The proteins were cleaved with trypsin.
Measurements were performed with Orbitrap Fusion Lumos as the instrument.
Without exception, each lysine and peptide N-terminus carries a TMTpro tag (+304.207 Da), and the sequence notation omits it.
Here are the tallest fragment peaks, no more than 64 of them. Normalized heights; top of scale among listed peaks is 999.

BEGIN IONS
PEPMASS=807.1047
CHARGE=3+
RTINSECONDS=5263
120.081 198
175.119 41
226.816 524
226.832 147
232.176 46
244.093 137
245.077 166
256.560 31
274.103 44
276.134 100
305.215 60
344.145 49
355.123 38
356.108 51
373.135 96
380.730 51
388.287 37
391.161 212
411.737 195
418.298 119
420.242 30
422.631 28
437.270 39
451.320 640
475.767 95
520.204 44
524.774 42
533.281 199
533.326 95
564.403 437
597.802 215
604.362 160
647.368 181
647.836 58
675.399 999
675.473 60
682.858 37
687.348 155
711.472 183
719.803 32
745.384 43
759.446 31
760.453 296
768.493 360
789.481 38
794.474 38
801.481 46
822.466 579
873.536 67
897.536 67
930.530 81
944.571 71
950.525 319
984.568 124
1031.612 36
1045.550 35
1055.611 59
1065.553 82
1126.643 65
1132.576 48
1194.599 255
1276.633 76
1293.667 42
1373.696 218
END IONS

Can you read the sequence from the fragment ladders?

For precursor m/z 807.1047 and charge 3+: neutral mass 2418.292 Da.

The y series is read from the C-terminus and starts from water plus a proton (19.018):
y1 451.320: +432.302 = K(+304.21)
y2 564.403: +113.083 = L/I
y3 711.472: +147.069 = F
y4 768.493: +57.021 = G
y5 897.536: +129.043 = E
y6 984.568: +87.032 = S
y7 1055.611: +71.043 = A
y8 1126.643: +71.032 = A
Difference between MH+ and the last y ion: 1292.66 = a gap of unknown composition

Beginning at a proton (1.007), read the b ions from the N-terminus:
b1 418.298: +417.291 = L/I with the terminal +304.21
b2 533.326: +115.028 = D
b3 604.362: +71.036 = A
b4 675.399: +71.037 = A
b5 822.466: +147.067 = F
b6 950.525: +128.059 = Q
b7 1065.553: +115.028 = D
b8 1194.599: +129.046 = E
b9 1293.667: +99.068 = V

Sequence matched: IDAAFQDEVAASEGFLK (theoretical mass 2418.293 Da). The mass differences alone cannot distinguish L from I.

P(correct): 99%
Interpreted peaks: 120.081 (imm(F)), 244.093 (internal QD), 245.077 (internal DE), 274.103 (internal SEG), 276.134 (internal FQ), 305.215 (intact tag), 344.145 (internal DEV), 355.123 (internal QDE-H2O), 373.135 (internal QDE), 391.161 (internal FQD), 418.298 (b1), 451.320 (y1), 520.204 (internal FQDE), 533.326 (b2), 564.403 (y2), 604.362 (b3), 675.399 (b4), 711.472 (y3), 768.493 (y4), 794.474 (a5), 822.466 (b5), 897.536 (y5), 950.525 (b6), 984.568 (y6), 1055.611 (y7), 1065.553 (b7), 1126.643 (y8), 1194.599 (b8), 1276.633 (b9-NH3), 1293.667 (b9)